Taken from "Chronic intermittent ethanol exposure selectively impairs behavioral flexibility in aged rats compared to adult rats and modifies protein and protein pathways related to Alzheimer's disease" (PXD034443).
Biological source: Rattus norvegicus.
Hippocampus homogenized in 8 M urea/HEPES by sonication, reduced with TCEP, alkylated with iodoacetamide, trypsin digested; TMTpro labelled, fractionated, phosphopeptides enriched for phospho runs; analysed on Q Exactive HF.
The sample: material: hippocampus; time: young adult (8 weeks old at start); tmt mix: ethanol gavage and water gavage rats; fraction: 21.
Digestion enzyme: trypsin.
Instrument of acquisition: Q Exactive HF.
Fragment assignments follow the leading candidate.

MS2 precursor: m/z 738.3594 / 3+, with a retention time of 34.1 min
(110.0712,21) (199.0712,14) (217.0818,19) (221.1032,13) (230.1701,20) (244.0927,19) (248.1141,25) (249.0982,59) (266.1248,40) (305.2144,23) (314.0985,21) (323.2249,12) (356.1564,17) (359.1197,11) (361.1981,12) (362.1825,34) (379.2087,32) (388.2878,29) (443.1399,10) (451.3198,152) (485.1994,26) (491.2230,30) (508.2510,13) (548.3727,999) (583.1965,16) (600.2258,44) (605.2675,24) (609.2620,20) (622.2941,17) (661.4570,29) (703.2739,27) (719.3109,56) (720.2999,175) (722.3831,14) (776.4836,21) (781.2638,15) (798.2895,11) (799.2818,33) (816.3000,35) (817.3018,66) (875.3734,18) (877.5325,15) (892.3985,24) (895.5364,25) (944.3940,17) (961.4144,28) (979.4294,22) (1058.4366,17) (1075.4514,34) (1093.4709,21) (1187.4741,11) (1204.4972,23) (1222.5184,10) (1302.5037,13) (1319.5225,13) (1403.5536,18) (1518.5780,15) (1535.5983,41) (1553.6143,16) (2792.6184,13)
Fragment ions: y1+ +K[+304.2071] (451.3198) | y2+ +P (548.3727) | y3+ +I (661.4570) | y4+ +D (776.4836) | y5+ +T (877.5325) | b2+ +QH (266.1248) | b3+ +L (379.2087) | b4+ +E (508.2510) | b5+ +N (622.2941) | b2-H2O+ (248.1141) | b2-NH3+ (249.0982) | b3-H2O+ (361.1981) | b3-NH3+ (362.1825) | b4-NH3+ (491.2230) | b5-NH3+ (605.2675) | b6-NH3+ (720.2999) | b10-NH3+ (1075.4514) | b11-NH3+ (1204.4972) | b12-NH3+ (1319.5225) | b14-NH3+ (1535.5983) | internal DT-H2O (199.0712) | internal DT (217.0818) | internal EN (244.0927) | internal PGSN (356.1564) | internal END (359.1197) | internal PGSNE (485.1994) | internal PGSNED (600.2258) | immonium H (110.0712) | whole tag (305.2144)
Top candidate: QHLENDPGSNEDTDIPK[+304.2071]
Est. probability: 0.99
Other candidates: -
Mods: a TMTpro tag on K17 | Theoretical neutral mass: 2212.0569 Da | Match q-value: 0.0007 | Stretches of unproven order: Q1-H2, D6-D12